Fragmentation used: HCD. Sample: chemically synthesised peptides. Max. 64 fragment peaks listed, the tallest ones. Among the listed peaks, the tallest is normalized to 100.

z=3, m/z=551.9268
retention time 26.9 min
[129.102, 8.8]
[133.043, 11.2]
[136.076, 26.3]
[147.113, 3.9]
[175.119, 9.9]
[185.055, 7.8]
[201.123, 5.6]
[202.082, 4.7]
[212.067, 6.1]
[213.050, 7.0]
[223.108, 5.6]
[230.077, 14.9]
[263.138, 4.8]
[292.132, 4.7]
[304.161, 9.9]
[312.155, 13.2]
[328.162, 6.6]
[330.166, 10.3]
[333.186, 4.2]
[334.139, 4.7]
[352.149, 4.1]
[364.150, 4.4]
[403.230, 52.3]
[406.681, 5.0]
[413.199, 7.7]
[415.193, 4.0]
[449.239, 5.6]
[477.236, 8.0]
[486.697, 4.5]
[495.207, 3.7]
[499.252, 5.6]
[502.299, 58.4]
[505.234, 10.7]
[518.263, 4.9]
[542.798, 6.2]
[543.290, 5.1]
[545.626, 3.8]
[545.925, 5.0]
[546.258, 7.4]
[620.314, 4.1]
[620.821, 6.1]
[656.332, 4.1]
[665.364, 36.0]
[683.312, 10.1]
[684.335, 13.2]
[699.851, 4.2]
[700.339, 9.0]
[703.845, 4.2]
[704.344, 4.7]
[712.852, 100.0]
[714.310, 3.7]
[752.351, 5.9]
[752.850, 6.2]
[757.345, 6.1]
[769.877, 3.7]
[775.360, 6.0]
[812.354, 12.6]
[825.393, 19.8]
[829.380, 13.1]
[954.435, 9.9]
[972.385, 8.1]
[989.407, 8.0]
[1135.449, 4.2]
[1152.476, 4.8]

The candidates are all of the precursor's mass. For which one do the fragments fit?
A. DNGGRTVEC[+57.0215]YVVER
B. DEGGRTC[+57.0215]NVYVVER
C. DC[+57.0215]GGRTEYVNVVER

Choice A, DNGGRTVEC[+57.0215]YVVER. Looking at matched b and y ions, we get 19 for A, 10 for B and 6 for C.

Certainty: confident, 99%
Peak identities:
mz,ion
712.852,y12++
502.299,y4
403.230,y3
665.364,y5
136.076,Imm-Y
825.393,y6
230.077,b2
684.335,y11++
312.155,internal-TVE-H2O
829.380,b8
812.354,b8-NH3
133.043,Imm-C(cam)
330.166,internal-TVE
683.312,b7-NH3
954.435,y7
304.161,y2
175.119,y1
700.339,b7
972.385,b9-NH3
989.407,b9
413.199,y6++
546.258,precursor-H2O+++ isotope
213.050,b2-NH3
212.067,b2-H2O
201.123,internal-TV
545.925,precursor-H2O+++
406.681,b8-NH3++
263.138,internal-YV
1152.476,b10
704.344,y12-NH3++
292.132,b6-H2O++
202.082,a2
486.697,b9-NH3++
333.186,y5++
1135.449,b10-NH3
703.845,y12-H2O++
415.193,b8++
769.877,y13++
495.207,b9++